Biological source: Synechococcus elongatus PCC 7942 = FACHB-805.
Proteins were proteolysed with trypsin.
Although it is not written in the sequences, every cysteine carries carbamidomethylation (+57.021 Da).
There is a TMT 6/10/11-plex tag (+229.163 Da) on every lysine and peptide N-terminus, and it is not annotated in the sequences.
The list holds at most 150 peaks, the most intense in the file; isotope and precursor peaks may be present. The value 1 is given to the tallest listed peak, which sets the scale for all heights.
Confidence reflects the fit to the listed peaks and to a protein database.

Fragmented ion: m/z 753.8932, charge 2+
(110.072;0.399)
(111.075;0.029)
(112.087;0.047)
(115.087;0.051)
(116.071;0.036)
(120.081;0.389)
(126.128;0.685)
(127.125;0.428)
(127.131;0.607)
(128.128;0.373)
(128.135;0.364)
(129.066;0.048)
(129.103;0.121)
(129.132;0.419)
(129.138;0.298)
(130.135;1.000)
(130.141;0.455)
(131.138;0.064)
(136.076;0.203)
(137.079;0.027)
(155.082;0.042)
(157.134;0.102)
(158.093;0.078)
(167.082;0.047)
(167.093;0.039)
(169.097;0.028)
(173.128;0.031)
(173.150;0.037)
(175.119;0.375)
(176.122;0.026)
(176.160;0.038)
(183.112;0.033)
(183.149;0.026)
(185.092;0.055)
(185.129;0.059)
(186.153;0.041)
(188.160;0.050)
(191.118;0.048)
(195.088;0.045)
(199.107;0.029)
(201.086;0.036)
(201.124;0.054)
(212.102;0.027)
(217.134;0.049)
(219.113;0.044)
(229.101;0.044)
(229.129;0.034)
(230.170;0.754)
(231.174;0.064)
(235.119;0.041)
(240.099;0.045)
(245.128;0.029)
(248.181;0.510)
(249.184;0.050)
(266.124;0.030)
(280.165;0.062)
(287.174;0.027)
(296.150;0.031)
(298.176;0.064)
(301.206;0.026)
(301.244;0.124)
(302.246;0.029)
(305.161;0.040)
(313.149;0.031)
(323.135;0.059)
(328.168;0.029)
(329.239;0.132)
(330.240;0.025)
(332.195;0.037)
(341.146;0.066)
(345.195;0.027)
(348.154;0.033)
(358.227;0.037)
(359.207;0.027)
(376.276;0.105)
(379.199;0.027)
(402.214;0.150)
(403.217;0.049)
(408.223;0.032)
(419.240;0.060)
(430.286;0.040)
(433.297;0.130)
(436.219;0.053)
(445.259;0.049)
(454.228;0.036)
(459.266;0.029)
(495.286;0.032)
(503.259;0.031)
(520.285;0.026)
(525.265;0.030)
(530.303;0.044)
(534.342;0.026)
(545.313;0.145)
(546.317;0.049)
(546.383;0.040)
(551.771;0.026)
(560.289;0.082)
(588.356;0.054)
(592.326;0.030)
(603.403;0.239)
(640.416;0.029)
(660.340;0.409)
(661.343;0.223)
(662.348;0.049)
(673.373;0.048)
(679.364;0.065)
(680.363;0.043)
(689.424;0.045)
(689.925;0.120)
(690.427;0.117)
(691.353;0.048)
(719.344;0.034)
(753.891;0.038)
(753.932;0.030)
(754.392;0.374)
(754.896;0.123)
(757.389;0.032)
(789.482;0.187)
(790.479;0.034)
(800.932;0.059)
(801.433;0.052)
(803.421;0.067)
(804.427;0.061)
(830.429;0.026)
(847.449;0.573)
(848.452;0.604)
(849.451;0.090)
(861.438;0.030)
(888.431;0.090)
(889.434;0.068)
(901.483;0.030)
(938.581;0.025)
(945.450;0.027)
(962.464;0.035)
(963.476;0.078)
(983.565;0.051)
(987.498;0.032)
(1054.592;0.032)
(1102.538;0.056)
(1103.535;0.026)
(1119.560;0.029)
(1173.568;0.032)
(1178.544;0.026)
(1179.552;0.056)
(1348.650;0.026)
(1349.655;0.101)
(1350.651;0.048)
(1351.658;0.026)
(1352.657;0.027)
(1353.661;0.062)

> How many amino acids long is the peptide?
11 residues long.

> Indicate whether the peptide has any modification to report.
Nope.

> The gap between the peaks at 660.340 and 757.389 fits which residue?
Gap 97.049: proline (P), residue mass 97.053.

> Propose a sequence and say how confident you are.
  VTDDPMVTPFR | almost certain

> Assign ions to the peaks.
175.119,y1
419.240,y3
520.285,y4
847.449,y7
1178.544,y10
329.239,b1
430.286,b2
545.313,b3
660.340,b4
757.389,b5
888.431,b6
987.498,b7
158.093,y1-NH3
305.161,y2-NH3
402.214,y3-NH3
503.259,y4-NH3
830.429,y7-NH3
945.450,y8-NH3
301.244,a1
753.891,precursor²⁺
280.165,internal VTP-H2O
298.176,internal VTP
328.168,internal PMV
112.087,Imm-R-NH3
120.081,Imm-F
230.170,tag ion
126.128,tag reporter
127.125,tag reporter
127.131,tag reporter
128.128,tag reporter
128.135,tag reporter
129.132,tag reporter
129.138,tag reporter
130.135,tag reporter
130.141,tag reporter
131.138,tag reporter
176.122,y1 iso1
231.174,tag ion iso1
302.246,a1 iso1
330.240,b1 iso1
403.217,y3-NH3 iso1
546.317,b3 iso1
661.343,b4 iso1
662.348,b4 iso2
848.452,y7 iso1
849.451,y7 iso2
889.434,b6 iso1

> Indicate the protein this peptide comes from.
NAD(P)H-quinone oxidoreductase subunit I (ndhI, Q31NJ5), residues 149 to 159.

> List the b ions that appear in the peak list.
b1, b2, b3, b4, b5, b6 and b7.

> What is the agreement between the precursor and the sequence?
From the calculated m/z, 753.8948, an error of -2.2 ppm follows.

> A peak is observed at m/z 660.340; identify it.
The ion observed at m/z 660.340 is b4. It represents the first 4 residues (VTDD), charge 1+.